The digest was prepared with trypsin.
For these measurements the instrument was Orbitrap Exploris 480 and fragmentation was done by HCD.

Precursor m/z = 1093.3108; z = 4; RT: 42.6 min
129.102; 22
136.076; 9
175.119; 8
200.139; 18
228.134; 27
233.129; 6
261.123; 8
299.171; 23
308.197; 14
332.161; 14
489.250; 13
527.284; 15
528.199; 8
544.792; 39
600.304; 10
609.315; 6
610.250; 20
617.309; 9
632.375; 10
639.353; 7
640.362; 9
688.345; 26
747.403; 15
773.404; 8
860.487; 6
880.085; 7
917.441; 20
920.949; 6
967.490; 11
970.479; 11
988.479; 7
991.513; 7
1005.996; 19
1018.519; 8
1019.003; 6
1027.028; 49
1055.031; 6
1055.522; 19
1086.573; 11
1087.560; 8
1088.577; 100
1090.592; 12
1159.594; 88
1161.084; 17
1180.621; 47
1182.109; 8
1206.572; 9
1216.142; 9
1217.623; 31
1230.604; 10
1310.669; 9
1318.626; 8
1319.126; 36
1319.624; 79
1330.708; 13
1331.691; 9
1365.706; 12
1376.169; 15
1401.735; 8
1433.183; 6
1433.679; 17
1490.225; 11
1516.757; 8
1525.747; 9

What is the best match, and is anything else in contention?
MTKQQAPSTIGYADGKYVLPPLPYAYDALEPMLDEKTVR, 0.99

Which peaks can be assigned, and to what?
175.119 y1; 632.375 y5; 747.403 y6; 860.487 y7; 1088.577 y9; 544.792 y9^2; 1217.623 y10; 609.315 y10^2; 1330.708 y11; 1401.735 y12; 1516.757 y13; 1005.996 y17^2; 1159.594 y20^2; 773.404 y20^3; 1216.142 y21^2; 489.250 b4; 617.309 b5; 688.345 b6; 1086.573 b10; 920.949 b17^2; 970.479 b18^2; 1027.028 b19^2; 1180.621 b22^2; 1310.669 b24^2; 600.304 y10-H2O^2; 1018.519 b19-NH3^2; 233.129 PY-CO internal; 261.123 PY internal; 308.197 LPP internal; 332.161 PYA internal; 610.250 PYAYD internal; 639.353 PPLPYA internal; 136.076 immonium Y

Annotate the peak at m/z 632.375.
The peak at m/z 632.375 is y5: the last 5 residues (EKTVR), charge 1+.